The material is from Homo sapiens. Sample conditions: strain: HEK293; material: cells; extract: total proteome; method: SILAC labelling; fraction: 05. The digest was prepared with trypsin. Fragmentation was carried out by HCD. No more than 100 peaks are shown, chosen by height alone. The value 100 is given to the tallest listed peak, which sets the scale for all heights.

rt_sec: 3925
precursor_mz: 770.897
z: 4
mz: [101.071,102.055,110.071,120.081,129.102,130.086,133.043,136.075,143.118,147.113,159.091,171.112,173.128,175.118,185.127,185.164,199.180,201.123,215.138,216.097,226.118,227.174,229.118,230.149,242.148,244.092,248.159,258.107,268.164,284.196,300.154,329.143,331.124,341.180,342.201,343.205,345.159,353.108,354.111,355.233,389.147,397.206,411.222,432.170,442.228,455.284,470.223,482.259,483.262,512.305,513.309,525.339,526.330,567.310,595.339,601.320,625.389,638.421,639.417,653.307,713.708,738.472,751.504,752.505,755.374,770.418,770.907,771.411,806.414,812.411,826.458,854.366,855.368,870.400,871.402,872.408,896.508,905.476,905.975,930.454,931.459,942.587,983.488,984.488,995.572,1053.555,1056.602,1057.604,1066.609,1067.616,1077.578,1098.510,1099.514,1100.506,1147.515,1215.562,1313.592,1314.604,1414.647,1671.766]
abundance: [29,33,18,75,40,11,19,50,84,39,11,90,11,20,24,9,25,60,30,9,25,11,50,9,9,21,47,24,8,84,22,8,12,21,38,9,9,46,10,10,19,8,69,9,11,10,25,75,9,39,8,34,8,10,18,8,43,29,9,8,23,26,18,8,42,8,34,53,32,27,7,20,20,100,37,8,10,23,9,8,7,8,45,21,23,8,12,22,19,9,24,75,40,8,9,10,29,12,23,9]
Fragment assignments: y1 147.113, y2 248.159, y3 411.222, y4 482.259, y5 595.339, y6 755.374, y7 870.400, y8 983.488, y9 1098.510, y11 1313.592, y12 1414.647, b2 171.112, b3 284.196, b5 512.305, b6 625.389, b7 738.472, b9 995.572, b10 1066.609, y1-H2O 129.102, y1-NH3 130.086, y2-H2O 230.149, a2 143.118, internal-AL 185.127, internal-IL-CO 199.180, internal-LD-CO 201.123, internal-LT 215.138, internal-SQ 216.097, internal-IL 227.174, internal-LD 229.118, internal-LQ 242.148, internal-QD 244.092, internal-QE 258.107, internal-QEA 329.143, internal-SQD 331.124, internal-ILD 342.201, internal-C(cam)IA 345.159, internal-LLQ 355.233, internal-IDC(cam) 389.147, internal-TSQD 432.170, internal-LQEA 442.228, internal-ILDL 455.284, imm(Q) 101.071, imm(E) 102.055, imm(C(cam)) 133.043, imm(Y) 136.075, internal-ILD isotope 343.205, y4 isotope 483.262, b5 isotope 513.309, y7 isotope 871.402, y7 2nd isotope 872.408, y8 isotope 984.488, b10 isotope 1067.616, y9 isotope 1099.514, y11 isotope 1314.604
Proposed peptide: AVILDLLQEALTESGLTSQDIDC(cam)IAYTK (99%)
Modified residues: carbamidomethylation on C23
Chemical formula: C134H222N32O48S
Theoretical neutral mass: 3079.5635 Da
Share of listed intensity explained: 67%
Bond coverage: 18 of 27
Stretches of unproven order: A1-V2, L4-D5, Q8-E9, L11-L16, S18-Q19